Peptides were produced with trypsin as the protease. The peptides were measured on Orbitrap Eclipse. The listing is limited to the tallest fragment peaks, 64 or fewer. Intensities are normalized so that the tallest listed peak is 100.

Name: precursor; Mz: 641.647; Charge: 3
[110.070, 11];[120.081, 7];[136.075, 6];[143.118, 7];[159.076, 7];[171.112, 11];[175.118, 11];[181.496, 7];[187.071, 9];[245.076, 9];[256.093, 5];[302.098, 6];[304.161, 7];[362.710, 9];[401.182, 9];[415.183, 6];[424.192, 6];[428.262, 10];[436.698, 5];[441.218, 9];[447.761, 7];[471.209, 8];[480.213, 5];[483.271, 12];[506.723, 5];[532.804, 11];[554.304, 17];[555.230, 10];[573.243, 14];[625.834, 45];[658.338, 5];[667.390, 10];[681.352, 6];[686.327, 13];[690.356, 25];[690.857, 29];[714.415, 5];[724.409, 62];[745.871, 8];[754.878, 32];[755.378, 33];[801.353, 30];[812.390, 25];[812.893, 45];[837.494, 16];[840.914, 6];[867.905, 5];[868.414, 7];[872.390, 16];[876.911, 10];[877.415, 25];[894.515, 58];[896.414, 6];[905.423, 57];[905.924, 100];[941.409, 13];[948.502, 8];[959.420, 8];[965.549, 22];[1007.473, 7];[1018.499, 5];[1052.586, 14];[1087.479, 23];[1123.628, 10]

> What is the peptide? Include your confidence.
LGEDEEGEVSFFRPVGR, probability 99%

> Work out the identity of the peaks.
  120.081 F immonium
  143.118 a2
  171.112 b2
  175.118 y1
  302.098 int(GED)
  415.183 b4
  428.262 y4
  483.271 y8++
  532.804 y9++
  625.834 y11++
  681.352 y12-H2O++
  690.356 y12++
  690.857 y12++ isotope
  714.415 y6-NH3
  745.871 y13-H2O++
  754.878 y13++
  755.378 y13++ isotope
  812.390 y14++
  812.893 y14++ isotope
  867.905 y15-H2O++
  868.414 y15-H2O++ isotope
  876.911 y15++
  896.414 y16-H2O++
  905.423 y16++
  905.924 y16++ isotope
  948.502 y8-NH3
Likely also present: HGGFSSLDASAGLGLLHER [z=3] - y2 304.161, y3 441.218, y4 554.304, b6 573.243, y5 667.390, b7 686.327, y6 724.409, b8 801.353, y7 837.494, b9 872.390, y8 894.515, b10 959.420, y9 965.549, y10 1052.586, b12 1087.479, y11 1123.628